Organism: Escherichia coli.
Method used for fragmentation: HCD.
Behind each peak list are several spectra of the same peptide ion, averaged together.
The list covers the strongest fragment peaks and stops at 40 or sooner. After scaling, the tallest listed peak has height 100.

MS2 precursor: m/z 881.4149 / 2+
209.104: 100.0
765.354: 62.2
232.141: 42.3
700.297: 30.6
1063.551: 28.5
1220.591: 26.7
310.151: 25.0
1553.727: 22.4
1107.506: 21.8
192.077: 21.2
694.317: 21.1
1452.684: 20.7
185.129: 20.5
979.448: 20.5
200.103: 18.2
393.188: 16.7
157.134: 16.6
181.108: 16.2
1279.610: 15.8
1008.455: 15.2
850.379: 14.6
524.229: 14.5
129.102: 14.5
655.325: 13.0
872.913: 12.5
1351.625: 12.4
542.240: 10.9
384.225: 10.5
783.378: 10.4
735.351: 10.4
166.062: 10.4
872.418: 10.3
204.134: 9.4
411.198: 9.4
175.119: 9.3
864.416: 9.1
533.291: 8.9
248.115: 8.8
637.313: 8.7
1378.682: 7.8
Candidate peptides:
#1 AHTTMLQVDAPYSDGR - 99%
Modified residues: none
Explained intensity: 65%
Peak annotations:
175.119,y1
181.108,a2
209.104,b2
232.141,y2
310.151,b3
393.188,b4-H2O
411.198,b4
524.229,b5-H2O
542.240,b5
637.313,b6-H2O
655.325,b6
694.317,y6
765.354,y7
783.378,b7
872.418,p-H2O++
872.913,p-H2O++ isotope
979.448,y9
1107.506,y10
1220.591,y11
1351.625,y12
1452.684,y13
1553.727,y14